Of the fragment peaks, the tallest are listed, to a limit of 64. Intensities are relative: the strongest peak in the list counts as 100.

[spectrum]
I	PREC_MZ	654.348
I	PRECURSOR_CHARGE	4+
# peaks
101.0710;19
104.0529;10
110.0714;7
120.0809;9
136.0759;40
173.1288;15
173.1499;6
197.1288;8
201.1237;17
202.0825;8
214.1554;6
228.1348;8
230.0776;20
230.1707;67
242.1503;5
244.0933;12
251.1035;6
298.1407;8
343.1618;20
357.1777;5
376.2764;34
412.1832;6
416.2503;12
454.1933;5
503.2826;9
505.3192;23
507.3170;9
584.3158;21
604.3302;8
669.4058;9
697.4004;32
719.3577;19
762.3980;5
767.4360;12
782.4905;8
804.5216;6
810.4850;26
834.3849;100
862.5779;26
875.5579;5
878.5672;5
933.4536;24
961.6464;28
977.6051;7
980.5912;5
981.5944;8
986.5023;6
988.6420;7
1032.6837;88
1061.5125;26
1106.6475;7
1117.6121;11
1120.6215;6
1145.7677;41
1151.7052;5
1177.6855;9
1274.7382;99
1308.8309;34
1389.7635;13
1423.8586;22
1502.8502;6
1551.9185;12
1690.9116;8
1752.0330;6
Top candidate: [TMT6plex]-LSEDSAATLLSINSDTPYMK[TMT6plex] (0.60)
Explained peaks:
mz,ion
104.0529,immonium M
136.0759,immonium Y
230.1707,whole tag
376.2764,y1+
507.3170,y2+
767.4360,y4+
986.5023,b8-H2O+
1117.6121,b9+

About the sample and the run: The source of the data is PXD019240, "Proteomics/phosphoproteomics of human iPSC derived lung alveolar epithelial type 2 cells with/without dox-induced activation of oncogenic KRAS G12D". Derived from Homo sapiens. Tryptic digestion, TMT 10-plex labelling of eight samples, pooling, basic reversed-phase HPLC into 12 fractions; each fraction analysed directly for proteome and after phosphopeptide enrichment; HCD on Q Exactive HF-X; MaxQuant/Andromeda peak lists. Experimental condition: strain: iPSC line with NKX2-1 GFP and SFTPC tdTomato reporters; material: iPSC-derived alveolar epithelial type 2 cells; genotype: doxycycline-inducible KRAS G12D in AAVS1; extract: whole proteome; tmt mix: doxycycline vs vehicle. The digest was prepared with trypsin. MS/MS acquired on Q Exactive HF-X. The peak lists were processed by MaxQuant, which moves fragments of known charge to their 1+ m/z.